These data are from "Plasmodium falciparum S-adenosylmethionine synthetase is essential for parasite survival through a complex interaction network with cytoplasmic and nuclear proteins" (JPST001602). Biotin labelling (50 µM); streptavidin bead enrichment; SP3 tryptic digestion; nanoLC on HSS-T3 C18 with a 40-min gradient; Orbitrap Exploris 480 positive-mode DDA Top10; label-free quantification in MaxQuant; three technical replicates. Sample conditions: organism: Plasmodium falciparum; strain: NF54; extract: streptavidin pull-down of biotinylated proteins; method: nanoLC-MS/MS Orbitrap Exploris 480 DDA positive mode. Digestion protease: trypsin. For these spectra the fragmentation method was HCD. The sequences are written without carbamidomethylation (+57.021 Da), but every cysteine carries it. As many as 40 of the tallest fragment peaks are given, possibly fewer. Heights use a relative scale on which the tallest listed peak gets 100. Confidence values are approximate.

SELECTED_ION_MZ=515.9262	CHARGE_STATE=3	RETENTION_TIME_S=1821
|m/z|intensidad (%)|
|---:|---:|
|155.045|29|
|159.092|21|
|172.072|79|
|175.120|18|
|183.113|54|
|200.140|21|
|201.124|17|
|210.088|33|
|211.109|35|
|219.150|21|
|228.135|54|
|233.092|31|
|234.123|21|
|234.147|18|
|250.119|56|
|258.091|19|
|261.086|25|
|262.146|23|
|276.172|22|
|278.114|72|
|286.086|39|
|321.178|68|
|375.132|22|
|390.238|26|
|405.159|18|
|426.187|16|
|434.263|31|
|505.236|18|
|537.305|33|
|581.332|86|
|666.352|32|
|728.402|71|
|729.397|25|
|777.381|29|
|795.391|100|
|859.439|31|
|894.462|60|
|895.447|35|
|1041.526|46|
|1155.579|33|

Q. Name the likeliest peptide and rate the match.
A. LNYNFVEEFKDK
Assignment confidence: 0.99

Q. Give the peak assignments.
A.
- 390.24: y3
- 537.31: y4
- 666.35: y5
- 795.39: y6
- 894.46: y7
- 1041.53: y8
- 1155.58: y9
- 228.14: b2
- 505.24: b4
- 777.38: y6-H2O
- 211.11: b2-NH3
- 200.14: a2

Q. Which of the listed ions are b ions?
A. b2 and b4.

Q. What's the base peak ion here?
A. The signal at m/z 795.391 is annotated y6: the last 6 residues (EEFKDK), charge 1+.

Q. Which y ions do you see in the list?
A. y3, y4, y5, y6, y7, y8 and y9.

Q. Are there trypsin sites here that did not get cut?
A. The count is 1, after K10.